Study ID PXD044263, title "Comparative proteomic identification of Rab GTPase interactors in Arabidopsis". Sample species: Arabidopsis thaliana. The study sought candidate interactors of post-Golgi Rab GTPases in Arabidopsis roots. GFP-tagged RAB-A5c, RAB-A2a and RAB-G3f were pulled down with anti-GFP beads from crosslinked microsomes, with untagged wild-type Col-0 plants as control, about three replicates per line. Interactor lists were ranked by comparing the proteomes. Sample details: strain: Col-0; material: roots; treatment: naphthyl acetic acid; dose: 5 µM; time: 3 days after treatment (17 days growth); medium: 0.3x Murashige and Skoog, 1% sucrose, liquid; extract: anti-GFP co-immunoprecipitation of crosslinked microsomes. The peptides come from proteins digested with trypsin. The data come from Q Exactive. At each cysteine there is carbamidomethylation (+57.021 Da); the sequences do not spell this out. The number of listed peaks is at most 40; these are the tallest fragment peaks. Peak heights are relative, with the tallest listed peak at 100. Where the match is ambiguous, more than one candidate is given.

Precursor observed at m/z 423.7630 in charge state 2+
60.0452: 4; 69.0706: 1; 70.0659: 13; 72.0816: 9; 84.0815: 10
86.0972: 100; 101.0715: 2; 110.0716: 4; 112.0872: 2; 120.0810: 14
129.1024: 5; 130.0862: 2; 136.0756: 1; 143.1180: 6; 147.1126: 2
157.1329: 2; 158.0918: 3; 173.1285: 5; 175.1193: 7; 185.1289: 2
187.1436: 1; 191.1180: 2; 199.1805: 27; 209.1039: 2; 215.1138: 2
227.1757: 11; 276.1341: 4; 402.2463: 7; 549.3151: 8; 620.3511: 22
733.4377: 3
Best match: LLAFGLGR, probability 99%
Molecular formula: C40H67N11O9 | Precursor mass error: -1.0 ppm | Explained intensity: 75%
Ion assignments: imm. L/I = 86.0972; imm. R-NH3 = 112.0872; imm. F = 120.0810; int LA-CO = 157.1329; y(1)-NH3 = 158.0918; y(1) = 175.1193; int LA = 185.1289; a(2) = 199.1805; y(2)-NH3 = 215.1138; b(2) = 227.1757; int AFG = 276.1341; y(4) = 402.2463; y(5) = 549.3151; y(6) = 620.3511; y(7) = 733.4377